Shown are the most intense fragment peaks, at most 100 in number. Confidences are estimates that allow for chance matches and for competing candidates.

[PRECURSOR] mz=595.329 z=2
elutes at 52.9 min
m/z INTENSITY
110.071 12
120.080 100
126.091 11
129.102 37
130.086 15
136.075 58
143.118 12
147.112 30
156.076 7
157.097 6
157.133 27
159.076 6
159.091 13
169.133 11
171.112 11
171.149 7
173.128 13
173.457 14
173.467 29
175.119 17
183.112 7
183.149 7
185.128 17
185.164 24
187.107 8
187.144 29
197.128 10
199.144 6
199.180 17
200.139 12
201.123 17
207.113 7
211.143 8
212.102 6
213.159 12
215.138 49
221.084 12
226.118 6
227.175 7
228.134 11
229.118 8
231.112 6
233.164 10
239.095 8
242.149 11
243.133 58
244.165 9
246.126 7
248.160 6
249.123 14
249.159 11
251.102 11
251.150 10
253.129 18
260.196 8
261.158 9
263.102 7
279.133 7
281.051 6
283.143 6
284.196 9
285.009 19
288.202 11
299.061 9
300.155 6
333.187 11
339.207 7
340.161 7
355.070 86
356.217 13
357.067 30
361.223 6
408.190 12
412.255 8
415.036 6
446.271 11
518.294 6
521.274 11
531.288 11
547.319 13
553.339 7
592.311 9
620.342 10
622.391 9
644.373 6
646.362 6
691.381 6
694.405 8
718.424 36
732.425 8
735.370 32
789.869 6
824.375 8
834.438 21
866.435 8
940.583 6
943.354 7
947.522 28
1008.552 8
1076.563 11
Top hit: IELVDVIC(cam)TK (confidence 0.99)
Modifications: carbamidomethylation on C8; Molecular formula: C52H92N12O17S
Peak assignments:
  129.102 y1-H2O
  130.086 y1-NH3
  147.112 y1
  215.138 a2
  243.133 b2
  248.160 y2
  356.217 b3
  408.190 y3
  521.274 y4
  620.342 y5
  735.370 y6
  834.438 y7
  947.522 y8
  1076.563 y9

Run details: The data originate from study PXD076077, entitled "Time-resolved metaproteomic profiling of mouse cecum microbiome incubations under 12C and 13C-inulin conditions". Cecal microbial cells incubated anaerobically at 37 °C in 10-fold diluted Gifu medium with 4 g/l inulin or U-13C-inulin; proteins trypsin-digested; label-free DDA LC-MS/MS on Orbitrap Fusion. Enzymatic digestion was performed using trypsin. Acquisition: HCD on Orbitrap Fusion.